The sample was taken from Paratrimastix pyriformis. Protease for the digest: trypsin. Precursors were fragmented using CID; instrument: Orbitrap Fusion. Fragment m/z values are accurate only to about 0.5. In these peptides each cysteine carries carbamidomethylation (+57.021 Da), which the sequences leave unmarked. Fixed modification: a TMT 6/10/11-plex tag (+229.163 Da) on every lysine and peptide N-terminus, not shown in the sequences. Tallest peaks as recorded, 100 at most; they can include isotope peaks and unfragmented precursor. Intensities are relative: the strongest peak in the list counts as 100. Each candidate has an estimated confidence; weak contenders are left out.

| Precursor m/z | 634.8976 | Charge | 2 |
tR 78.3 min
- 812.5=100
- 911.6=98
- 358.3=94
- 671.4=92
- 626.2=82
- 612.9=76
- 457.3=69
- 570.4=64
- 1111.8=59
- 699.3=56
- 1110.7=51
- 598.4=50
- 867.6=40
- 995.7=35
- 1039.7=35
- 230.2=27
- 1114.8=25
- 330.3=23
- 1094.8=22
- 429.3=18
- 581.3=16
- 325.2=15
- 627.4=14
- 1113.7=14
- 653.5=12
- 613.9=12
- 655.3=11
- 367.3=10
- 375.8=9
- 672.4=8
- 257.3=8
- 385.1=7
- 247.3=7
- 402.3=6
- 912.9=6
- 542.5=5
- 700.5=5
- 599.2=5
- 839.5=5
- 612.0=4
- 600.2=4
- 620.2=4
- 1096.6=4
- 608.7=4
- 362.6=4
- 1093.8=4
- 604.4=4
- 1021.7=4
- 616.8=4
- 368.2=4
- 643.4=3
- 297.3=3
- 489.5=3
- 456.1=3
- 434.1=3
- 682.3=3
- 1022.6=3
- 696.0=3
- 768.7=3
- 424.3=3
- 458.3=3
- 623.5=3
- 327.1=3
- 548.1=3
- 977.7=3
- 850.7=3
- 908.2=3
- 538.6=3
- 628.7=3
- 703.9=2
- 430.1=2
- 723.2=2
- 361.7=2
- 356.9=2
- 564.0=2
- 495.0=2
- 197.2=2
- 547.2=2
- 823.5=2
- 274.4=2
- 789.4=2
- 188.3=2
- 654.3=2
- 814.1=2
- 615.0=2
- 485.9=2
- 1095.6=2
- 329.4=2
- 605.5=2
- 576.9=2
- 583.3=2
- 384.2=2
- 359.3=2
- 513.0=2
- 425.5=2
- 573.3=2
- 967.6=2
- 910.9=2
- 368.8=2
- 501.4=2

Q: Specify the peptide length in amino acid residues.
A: The peptide is 9 residues long.

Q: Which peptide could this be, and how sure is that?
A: QVLTPVQVR (0.99)

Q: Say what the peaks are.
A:
y2-NH3	257.3
a1	330.3
b1	358.3
b1 M+1	359.3
y3-H2O	384.2
y3	402.3
a2	429.3
b2	457.3
b2 M+1	458.3
a3	542.5
b3	570.4
y5-NH3	581.3
y5	598.4
y5 M+1	599.2
precursor-H2O++	626.2
b4-H2O	653.5
b4-H2O M+1	654.3
b4	671.4
b4 M+1	672.4
y6	699.3
y6 M+1	700.5
y7	812.5
b6	867.6
y8	911.6
b7	995.7
b8	1094.8
b8 M+1	1095.6